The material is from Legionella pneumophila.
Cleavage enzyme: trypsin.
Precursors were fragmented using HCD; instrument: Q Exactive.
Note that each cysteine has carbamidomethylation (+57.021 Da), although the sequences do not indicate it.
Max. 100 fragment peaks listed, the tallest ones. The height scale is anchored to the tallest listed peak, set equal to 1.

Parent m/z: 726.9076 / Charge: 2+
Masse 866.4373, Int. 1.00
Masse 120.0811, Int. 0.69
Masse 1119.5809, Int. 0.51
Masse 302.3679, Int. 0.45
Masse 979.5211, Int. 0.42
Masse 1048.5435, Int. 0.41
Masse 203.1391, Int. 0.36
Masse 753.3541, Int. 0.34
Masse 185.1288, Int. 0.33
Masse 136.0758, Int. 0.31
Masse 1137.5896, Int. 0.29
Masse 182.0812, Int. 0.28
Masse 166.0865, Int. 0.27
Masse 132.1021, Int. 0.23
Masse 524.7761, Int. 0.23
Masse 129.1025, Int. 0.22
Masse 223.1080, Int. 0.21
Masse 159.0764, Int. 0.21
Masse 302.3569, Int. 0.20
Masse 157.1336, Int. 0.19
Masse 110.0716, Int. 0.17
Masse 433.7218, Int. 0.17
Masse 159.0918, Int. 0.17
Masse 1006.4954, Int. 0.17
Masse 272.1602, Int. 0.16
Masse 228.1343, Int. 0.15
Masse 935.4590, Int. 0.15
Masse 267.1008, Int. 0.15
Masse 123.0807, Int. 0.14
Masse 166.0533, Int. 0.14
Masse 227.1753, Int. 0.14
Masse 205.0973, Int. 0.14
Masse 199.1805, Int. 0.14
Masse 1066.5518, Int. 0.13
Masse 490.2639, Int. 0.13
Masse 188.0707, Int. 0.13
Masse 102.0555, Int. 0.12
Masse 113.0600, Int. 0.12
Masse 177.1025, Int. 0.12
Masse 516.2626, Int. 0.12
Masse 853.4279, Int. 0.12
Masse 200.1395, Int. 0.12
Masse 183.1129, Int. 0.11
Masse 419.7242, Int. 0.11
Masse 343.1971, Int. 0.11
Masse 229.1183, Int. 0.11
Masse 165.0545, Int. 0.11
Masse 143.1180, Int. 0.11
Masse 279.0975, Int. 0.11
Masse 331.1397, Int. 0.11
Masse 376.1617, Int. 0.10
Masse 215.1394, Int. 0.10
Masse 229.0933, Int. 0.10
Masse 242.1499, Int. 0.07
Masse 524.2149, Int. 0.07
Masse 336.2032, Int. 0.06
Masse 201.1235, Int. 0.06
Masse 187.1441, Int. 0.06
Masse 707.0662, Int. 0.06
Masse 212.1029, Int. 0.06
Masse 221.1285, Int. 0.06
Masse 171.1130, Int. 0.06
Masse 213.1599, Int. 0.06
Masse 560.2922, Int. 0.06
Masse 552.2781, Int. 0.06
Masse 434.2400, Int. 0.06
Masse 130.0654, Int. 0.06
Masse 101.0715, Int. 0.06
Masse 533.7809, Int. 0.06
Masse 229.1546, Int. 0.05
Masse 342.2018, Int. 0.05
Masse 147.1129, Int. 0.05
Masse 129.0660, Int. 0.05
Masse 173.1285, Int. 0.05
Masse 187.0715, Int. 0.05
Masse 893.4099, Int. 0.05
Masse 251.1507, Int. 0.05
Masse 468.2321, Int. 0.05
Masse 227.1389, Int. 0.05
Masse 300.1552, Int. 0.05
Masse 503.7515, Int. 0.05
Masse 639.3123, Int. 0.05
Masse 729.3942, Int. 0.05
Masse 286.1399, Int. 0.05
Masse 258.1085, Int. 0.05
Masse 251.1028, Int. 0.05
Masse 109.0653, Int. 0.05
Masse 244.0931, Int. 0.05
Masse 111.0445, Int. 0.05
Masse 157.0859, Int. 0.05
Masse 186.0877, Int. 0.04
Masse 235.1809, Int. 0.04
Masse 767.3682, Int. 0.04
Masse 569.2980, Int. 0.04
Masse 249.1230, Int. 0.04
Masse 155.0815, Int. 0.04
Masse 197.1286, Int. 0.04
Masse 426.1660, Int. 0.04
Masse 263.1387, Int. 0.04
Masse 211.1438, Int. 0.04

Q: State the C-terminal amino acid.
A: L/I = leucine or isoleucine.

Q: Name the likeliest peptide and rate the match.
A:
  VVHSESNLLSAIAL (0.99)

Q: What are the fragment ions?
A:
132.10 → y1+
203.14 → y2+
336.20 → b3+
552.28 → b5+
639.31 → b6+
753.35 → b7+
866.44 → b8+
433.72 → b8++
979.52 → b9+
490.26 → b9++
1066.55 → b10+
533.78 → b10++
1137.59 → b11+
569.30 → b11++
185.13 → y2-H2O+
1048.54 → b10-H2O+
524.78 → b10-H2O++
1119.58 → b11-H2O+
560.29 → b11-H2O++
272.16 → internal LSA
343.20 → internal SAIA
102.06 → imm. E
110.07 → imm. H

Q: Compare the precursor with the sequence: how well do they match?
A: By calculation the m/z is 726.9065, which means an error of +1.6 ppm.

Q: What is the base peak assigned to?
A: That's b8+ at m/z 866.4373, in other words the first 8 residues (VVHSESNL), charge 1+.

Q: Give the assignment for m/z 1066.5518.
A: m/z 1066.5518 is labelled b10+, which refers to the first 10 residues (VVHSESNLLS), charge 1+.

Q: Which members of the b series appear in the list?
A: b3, b5, b6, b7, b8, b9, b10 and b11.